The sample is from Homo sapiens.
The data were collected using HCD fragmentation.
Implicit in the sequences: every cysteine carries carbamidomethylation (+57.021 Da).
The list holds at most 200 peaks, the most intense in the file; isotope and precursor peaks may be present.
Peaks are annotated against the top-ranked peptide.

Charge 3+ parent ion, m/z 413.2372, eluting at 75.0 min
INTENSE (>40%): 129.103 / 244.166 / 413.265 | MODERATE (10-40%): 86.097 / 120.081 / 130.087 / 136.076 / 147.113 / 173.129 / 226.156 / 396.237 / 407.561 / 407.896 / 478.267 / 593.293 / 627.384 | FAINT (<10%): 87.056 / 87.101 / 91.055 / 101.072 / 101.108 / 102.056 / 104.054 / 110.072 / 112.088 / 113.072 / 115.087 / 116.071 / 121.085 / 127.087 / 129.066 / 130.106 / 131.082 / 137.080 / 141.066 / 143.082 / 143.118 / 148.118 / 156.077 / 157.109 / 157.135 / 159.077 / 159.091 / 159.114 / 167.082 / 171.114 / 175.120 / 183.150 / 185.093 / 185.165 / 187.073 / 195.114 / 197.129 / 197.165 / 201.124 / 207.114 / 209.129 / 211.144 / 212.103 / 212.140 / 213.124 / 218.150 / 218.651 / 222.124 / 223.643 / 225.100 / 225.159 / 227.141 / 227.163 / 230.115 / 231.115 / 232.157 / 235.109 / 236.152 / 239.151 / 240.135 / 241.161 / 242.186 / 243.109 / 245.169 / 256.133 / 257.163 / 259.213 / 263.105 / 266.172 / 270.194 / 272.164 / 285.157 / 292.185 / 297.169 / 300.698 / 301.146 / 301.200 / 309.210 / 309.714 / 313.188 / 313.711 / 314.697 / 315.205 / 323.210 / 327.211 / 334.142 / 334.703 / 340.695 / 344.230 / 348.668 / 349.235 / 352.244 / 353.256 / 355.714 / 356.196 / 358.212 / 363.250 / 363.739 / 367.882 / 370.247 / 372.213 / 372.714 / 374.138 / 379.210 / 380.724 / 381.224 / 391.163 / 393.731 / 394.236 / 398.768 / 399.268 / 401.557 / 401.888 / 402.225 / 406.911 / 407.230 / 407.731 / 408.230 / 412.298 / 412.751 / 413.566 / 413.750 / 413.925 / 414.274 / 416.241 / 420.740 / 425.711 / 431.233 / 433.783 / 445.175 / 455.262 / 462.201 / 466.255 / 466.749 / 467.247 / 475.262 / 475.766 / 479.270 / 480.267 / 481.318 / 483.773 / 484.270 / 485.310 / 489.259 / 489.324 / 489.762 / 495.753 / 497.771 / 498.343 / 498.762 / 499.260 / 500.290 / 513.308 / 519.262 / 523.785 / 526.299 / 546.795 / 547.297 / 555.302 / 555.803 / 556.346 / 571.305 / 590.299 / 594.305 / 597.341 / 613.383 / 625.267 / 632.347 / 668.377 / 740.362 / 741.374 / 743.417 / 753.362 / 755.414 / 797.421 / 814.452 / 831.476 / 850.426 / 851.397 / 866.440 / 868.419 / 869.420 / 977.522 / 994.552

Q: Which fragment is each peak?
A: 147.113 (y1 +K), 244.166 (y2 +P), 407.230 (y3 +Y), 478.267 (y4 +A), 593.293 (y5 +D), 740.362 (y6 +F), 868.419 (y7 +Q), 498.762 (y8 2+ +K), 555.302 (y9 2+ +L), 242.186 (b2 +KL), 498.343 (b4 +KQ), 323.210 (b5 2+ +F), 380.724 (b6 2+ +D), 831.476 (b7 +A), 416.241 (b7 2+), 497.771 (b8 2+ +Y), 129.103 (y1-H2O), 130.087 (y1-NH3), 226.156 (y2-H2O), 227.141 (y2-NH3), 851.397 (y7-NH3), 425.711 (y7-H2O 2+), 489.762 (y8-H2O 2+), 546.795 (y9-NH3 2+), 225.159 (b2-NH3), 353.256 (b3-NH3), 481.318 (b4-NH3), 241.161 (b4-NH3 2+), 314.697 (b5-NH3 2+), 743.417 (b6-NH3), 814.452 (b7-NH3), 489.259 (b8-NH3 2+), 101.108 (a1), 407.561 (parent-NH3 3+), 159.077 (int(DA-CO)), 187.073 (int(DA)), 207.114 (int(AY-CO)), 235.109 (int(AY)), 257.163 (int(KQ)), 263.105 (int(FD)), 334.142 (int(FDA)), 370.247 (int(LKQ)), 391.163 (int(QFD)), 462.201 (int(QFDA)), 86.097 (imm(L/I)), 101.072 (imm(Q)), 120.081 (imm(F)), 136.076 (imm(Y)), 87.101 (imm(L/I) 13C), 121.085 (imm(F) 13C), 130.106 (y1-H2O 13C), 137.080 (imm(Y) 13C), 148.118 (y1 13C), 245.169 (y2 13C), 381.224 (b6 2+ 13C), 407.896 (parent-NH3 3+ 13C), 408.230 (parent-NH3 3+ 13C2), 479.270 (y4 13C), 499.260 (y8 2+ 13C), 547.297 (y9-NH3 2+ 13C), 555.803 (y9 2+ 13C), 869.420 (y7 13C)

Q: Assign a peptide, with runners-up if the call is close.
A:
- KLKQFDAYPK	high

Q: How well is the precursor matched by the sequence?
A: The mass error is +2.5 ppm, as the calculated m/z is 413.2362.